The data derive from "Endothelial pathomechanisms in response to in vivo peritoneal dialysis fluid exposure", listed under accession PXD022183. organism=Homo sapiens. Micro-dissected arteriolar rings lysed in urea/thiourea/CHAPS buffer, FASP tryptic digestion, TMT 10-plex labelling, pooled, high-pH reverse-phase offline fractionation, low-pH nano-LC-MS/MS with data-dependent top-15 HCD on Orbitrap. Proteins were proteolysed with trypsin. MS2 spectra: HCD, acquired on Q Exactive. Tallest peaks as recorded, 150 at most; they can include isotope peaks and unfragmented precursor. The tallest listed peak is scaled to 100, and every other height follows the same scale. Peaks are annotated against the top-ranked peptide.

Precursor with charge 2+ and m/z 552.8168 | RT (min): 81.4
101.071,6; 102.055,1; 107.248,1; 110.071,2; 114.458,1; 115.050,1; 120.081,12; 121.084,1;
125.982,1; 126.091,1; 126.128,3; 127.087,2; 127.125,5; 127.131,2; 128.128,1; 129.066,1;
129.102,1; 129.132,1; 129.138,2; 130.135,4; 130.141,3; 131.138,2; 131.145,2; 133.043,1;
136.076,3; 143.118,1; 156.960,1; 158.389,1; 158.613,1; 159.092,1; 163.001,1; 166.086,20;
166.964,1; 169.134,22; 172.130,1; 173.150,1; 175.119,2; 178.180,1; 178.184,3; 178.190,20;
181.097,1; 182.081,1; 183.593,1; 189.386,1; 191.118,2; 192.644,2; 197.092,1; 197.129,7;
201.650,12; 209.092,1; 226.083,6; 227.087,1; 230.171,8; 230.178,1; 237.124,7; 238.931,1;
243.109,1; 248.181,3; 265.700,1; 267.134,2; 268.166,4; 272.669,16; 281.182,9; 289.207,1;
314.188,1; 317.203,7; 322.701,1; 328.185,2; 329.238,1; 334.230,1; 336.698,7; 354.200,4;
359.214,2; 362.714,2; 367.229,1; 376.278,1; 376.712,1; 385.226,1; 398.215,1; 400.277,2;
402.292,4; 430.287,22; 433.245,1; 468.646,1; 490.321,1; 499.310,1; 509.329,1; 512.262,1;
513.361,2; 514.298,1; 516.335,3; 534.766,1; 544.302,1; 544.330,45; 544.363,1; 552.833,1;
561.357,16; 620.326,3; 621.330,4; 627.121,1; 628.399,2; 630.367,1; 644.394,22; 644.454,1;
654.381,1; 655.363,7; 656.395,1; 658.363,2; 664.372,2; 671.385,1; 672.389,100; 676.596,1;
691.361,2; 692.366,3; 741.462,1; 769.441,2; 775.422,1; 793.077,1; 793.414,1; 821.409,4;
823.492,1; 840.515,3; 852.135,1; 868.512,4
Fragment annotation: 672.389 is b4, 544.330 is b3, 430.287 is b2, 644.394 is a4, 169.134 is internal PV-CO, 166.086 is y1, 120.081 is immonium F, 230.171 is cleaved tag, 317.203 is b1, 197.129 is internal PV, 237.124 is y2, 655.363 is b4-NH3, 101.071 is immonium Q, 127.125 is tag reporter, 130.135 is tag reporter, 268.166 is internal PVA, 402.292 is a2, 868.512 is b6, 130.141 is tag reporter, 516.335 is a3, 126.128 is tag reporter, 840.515 is a6, 769.441 is b5, 127.131 is tag reporter, 129.138 is tag reporter, 131.145 is tag reporter, 131.138 is tag reporter, 433.245 is y4, 128.128 is tag reporter, 289.207 is a1, 654.381 is b4-H2O, 544.302 is prec-NH3^2, 243.109 is internal NQ, 129.132 is tag reporter, 121.084 is immonium F M+1
Rank 1: [TMT6plex]-SINQPVAF
Certainty: 99%
Modifications: a TMT 6/10/11-plex tag on the N-terminus
Precursor mass error: +1.1 ppm
Explained intensity: 64%
Cleavages seen: 7 of 7
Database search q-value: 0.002
Taxon: Homo sapiens
Precursor neutral mass: 1103.619 Da
Specificity: one end was not made by the enzyme